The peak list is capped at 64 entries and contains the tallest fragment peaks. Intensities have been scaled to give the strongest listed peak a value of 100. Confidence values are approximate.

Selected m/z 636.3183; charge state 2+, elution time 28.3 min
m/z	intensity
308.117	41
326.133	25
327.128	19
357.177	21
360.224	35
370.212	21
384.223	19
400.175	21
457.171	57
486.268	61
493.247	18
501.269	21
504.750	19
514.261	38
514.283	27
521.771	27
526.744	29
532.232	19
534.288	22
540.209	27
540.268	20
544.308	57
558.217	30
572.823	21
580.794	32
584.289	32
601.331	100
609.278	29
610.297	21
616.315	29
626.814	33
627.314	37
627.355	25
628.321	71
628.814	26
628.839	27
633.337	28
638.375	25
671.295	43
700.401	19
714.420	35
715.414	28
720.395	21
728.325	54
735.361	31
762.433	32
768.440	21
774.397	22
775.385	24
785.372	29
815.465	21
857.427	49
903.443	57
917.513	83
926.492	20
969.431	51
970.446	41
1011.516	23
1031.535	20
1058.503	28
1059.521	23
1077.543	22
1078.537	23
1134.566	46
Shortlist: {"HGMMTLGPSGVGK": "99%"}
Precursor mass error: +4.6 ppm
Explained intensity: 35%
Bond coverage: 9 of 12
Identified fragments:
308.117	41	b3-H2O
326.133	25	b3
327.128	19	unassigned
357.177	21	unassigned
360.224	35	y4
370.212	21	unassigned
384.223	19	unassigned
400.175	21	unassigned
457.171	57	b4
486.268	61	unassigned
493.247	18	unassigned
501.269	21	unassigned
504.750	19	unassigned
514.261	38	unassigned
514.283	27	unassigned
521.771	27	unassigned
526.744	29	unassigned
532.232	19	unassigned
534.288	22	unassigned
540.209	27	b5-H2O
540.268	20	unassigned
544.308	57	y6
558.217	30	b5
572.823	21	unassigned
580.794	32	unassigned
584.289	32	unassigned
601.331	100	y7
609.278	29	unassigned
610.297	21	unassigned
616.315	29	unassigned
626.814	33	unassigned
627.314	37	p-H2O(2+)
627.355	25	unassigned
628.321	71	unassigned
628.814	26	unassigned
628.839	27	unassigned
633.337	28	unassigned
638.375	25	unassigned
671.295	43	b6
700.401	19	unassigned
714.420	35	y8
715.414	28	unassigned
720.395	21	unassigned
728.325	54	b7
735.361	31	unassigned
762.433	32	unassigned
768.440	21	unassigned
774.397	22	unassigned
775.385	24	unassigned
785.372	29	unassigned
815.465	21	y9
857.427	49	unassigned
903.443	57	unassigned
917.513	83	unassigned
926.492	20	unassigned
969.431	51	b10
970.446	41	unassigned
1011.516	23	unassigned
1031.535	20	unassigned
1058.503	28	unassigned
1059.521	23	y11-H2O
1077.543	22	y11
1078.537	23	y11+i
1134.566	46	y12

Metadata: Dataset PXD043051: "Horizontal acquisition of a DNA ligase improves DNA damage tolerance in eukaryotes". Taxon: Adineta vaga. Experimental condition: material: whole animal soluble protein extract. The protein sample was treated with trypsin for digestion. Note that the instrument was timsTOF Pro.